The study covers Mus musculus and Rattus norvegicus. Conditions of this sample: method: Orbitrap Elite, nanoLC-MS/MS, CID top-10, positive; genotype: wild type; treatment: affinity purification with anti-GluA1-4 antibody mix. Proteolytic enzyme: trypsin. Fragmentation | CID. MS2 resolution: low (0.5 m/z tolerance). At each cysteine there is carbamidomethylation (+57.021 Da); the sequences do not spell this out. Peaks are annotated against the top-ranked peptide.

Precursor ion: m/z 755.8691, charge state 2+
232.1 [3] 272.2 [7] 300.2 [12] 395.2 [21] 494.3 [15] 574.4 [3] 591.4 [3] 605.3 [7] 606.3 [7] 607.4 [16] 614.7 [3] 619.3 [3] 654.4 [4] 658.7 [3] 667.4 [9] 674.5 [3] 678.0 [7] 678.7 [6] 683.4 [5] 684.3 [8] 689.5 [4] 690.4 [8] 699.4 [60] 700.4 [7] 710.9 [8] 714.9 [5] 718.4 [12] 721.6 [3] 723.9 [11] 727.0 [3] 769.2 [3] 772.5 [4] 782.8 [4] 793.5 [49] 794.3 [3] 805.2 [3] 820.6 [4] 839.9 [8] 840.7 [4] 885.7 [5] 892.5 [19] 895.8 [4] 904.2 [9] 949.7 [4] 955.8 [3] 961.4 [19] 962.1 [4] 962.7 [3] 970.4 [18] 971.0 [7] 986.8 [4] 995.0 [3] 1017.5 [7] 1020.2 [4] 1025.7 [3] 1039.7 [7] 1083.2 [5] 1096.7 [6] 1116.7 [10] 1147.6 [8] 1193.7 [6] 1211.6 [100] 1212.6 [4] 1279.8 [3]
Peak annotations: 1211.6 (y11), 699.4 (y12^2), 793.5 (y7), 395.2 (y3), 892.5 (y8), 607.4 (y5), 494.3 (y4), 300.2 (b2), 718.4 (b6 or y6-18), 1116.7 (b10), 1017.5 (b9), 606.3 (y11^2), 1039.7 (y9), 272.2 (a2), 1096.7 (y10), 1212.6 (y11 13C), 1279.8 (b11), 794.3 (y7 13C), 591.4 (a5), 619.3 (b5), 232.1 (y2)
Candidates, best first:
* IWN[Deamidated]GM[Oxidation]VGELVYGR | very strong
Mods: deamidation on N3 and oxidation on M5
Formula: C68H103N17O20S
Calculated monoisotopic mass: 1509.7286 Da
Mass error: -3.3 ppm
Bond coverage: 10 of 12
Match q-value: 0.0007
Precursor neutral mass: 1509.724 Da
Order not shown by the fragments: G7-E8, G12-R13